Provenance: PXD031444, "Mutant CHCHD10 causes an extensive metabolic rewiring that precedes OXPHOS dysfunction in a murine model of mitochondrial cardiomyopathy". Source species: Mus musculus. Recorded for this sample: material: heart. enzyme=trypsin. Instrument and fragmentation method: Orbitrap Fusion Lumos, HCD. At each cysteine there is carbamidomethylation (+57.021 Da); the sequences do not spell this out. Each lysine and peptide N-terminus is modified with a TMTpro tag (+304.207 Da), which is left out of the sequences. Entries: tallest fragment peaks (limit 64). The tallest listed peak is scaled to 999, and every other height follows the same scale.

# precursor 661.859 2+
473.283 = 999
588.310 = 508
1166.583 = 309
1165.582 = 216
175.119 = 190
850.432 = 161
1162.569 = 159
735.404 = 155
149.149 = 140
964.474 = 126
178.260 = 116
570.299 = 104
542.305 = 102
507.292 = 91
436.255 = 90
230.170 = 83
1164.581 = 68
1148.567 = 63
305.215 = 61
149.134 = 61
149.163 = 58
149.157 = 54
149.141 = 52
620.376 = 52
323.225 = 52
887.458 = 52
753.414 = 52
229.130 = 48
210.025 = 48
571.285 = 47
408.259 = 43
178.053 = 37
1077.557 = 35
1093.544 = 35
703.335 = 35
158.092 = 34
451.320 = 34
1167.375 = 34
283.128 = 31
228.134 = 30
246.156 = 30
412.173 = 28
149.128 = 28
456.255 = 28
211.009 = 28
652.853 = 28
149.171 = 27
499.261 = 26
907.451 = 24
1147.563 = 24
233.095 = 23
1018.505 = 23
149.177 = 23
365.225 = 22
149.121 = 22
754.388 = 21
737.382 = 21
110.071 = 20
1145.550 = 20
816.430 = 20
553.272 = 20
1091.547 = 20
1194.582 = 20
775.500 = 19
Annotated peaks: 175.119 -> y1+; 246.156 -> y2+; 473.283 -> y5+; 588.310 -> y6+; 703.335 -> y7+; 887.458 -> y9+; 436.255 -> b1+; 507.292 -> b2+; 620.376 -> b3+; 735.404 -> b4+; 850.432 -> b5+; 907.451 -> b6+; 964.474 -> b7+; 1077.557 -> b8+; 158.092 -> y1-NH3+; 229.130 -> y2-NH3+; 456.255 -> y5-NH3+; 571.285 -> y6-NH3+; 408.259 -> a1+; 652.853 -> parent-H2O++; 228.134 -> int GGL; 305.215 -> tag ion
Putative peptide: MALDN[Deamidated]GGLAR (confidence 99%)
PTMs: deamidation on N5 | Elemental formula: C49[13C]7H96N14[15N]2O18S | Explained intensity: 55% | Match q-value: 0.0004 | Protein: Inter alpha-trypsin inhibitor, heavy chain 4 (Itih4, A6X935) | Protein's organism: Mus musculus | Residues the ladder does not order: none